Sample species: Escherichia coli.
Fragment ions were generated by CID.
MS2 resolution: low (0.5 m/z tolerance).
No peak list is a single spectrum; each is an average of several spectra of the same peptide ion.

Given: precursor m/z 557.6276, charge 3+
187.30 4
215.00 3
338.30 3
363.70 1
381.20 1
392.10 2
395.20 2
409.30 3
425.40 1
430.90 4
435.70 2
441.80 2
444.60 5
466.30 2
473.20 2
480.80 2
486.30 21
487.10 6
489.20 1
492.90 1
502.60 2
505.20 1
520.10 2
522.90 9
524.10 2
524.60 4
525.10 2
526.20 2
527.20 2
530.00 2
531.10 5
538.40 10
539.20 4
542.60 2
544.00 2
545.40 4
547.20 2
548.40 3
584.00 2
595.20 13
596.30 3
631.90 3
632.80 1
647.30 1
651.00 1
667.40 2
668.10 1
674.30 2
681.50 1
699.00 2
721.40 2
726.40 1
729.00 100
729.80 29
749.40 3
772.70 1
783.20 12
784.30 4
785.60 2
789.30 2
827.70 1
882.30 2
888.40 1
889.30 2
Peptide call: TLPVHQIVGMGEAYR
Confidence in the match: 99%
Explained intensity: 56% | Protein: Cysteine desulfurase IscS (iscS, P0A6B7) | Residues: 243-257 | Organism: Escherichia coli
Peak assignments: 187.30 [a2] | 338.30 [y2] | 409.30 [y3] | 441.80 [y8^2] | 486.30 [y13^3] | 538.40 [y4] | 548.40 [b5] | 595.20 [y5] | 596.30 [y5 iso1] | 631.90 [b12^2] | 667.40 [b13^2] | 729.00 [y13^2] | 783.20 [y7] | 784.30 [y7 iso1]